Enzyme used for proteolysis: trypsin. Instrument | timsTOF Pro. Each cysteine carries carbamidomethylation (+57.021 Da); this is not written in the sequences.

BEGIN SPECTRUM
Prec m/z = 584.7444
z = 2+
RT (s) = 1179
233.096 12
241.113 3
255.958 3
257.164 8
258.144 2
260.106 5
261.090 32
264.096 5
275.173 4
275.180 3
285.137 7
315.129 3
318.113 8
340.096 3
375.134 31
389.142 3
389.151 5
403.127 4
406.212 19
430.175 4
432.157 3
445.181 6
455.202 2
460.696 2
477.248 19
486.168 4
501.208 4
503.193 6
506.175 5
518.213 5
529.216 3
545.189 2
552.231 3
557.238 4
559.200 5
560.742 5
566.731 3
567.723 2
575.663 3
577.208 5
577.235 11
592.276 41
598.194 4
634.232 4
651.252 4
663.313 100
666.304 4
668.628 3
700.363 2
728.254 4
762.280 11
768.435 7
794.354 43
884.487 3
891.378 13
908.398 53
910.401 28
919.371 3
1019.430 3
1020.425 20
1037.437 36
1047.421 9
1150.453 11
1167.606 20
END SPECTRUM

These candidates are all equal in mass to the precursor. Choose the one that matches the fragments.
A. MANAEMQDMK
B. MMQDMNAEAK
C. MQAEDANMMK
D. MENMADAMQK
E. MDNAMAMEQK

Candidate D, MENMADAMQK. Matched b and y ions: 1 for A, 3 for B, 3 for C, 12 for D and 4 for E.

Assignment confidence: 99%
Peaks accounted for: 233.096 is a2; 258.144 is y2-NH3; 260.106 is internal MQ; 261.090 is b2; 275.173 is y2; 318.113 is internal MAD; 375.134 is b3; 389.151 is internal MADA; 406.212 is y3; 432.157 is internal NMAD; 477.248 is y4; 506.175 is b4; 559.200 is b5-H2O; 577.208 is b5; 592.276 is y5; 663.313 is y6; 794.354 is y7; 891.378 is y8-NH3; 908.398 is y8; 1019.430 is y9-H2O; 1037.437 is y9